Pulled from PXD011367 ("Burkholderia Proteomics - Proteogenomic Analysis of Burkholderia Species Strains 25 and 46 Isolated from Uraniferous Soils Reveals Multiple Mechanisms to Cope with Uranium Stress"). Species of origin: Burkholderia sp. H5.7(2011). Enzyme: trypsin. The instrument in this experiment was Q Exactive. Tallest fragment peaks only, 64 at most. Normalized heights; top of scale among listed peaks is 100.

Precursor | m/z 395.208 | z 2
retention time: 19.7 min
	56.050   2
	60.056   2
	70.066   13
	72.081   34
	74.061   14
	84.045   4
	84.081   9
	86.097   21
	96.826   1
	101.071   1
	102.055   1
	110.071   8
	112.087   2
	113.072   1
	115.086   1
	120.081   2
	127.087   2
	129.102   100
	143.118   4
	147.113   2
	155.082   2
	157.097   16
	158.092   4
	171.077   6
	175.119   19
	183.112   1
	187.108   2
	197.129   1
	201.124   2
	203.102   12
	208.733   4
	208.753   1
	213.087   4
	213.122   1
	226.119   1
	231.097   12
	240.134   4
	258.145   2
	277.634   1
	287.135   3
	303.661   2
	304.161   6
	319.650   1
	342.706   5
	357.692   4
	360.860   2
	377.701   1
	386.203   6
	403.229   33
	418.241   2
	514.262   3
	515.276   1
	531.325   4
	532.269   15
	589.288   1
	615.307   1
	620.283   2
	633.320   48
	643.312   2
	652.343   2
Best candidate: GVTEVER
How sure: very strong
Modified residues: none | Molecular formula: C32H56N10O13 | Calculated mass: 788.4028 Da | Share of listed intensity explained: 75% | Bonds covered: 5 of 6
Fragment annotation: immonium V (72.081); immonium T (74.061); immonium E-H2O (84.045); immonium E (102.055); immonium R-NH3 (112.087); a2 (129.102); b2 (157.097); y1-NH3 (158.092); y1 (175.119); internal VT-H2O (183.112); internal VT (201.124); internal TE-CO (203.102); internal TE-H2O (213.087); internal TE (231.097); b3-H2O (240.134); b3 (258.145); y2-NH3 (287.135); y2 (304.161); y6-H2O^2 (357.692); parent-H2O^2 (386.203); y3 (403.229); y4-H2O (514.262); y4 (532.269); y5 (633.320)